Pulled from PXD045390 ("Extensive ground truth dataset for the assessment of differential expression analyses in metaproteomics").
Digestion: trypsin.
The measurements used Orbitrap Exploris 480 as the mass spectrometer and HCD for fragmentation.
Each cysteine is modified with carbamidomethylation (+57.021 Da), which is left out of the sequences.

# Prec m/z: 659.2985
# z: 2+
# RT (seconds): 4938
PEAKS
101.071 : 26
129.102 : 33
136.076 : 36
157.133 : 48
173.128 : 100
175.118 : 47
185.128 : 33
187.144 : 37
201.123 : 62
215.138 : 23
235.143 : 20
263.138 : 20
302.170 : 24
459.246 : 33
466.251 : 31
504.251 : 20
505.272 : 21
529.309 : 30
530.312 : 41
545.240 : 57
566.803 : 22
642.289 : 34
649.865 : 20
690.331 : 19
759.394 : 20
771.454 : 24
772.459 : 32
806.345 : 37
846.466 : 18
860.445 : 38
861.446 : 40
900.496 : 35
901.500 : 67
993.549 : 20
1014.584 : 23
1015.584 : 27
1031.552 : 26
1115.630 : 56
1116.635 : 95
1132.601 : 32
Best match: LDPWEEVCNR (prob. 0.90)
PTMs: only the fixed ones
Precursor mass error: +0.4 ppm
Intensity explained: 14%
Cleavages seen: 3 of 9
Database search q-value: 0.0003
Measured neutral mass: 1316.582 Da
Order not fixed by the main ion series: L1-D2, P3-W4, E5-N9
Interpreted peaks: [(175.118, "y1+"), (201.123, "a2+"), (545.240, "y8++"), (806.345, "y6+")]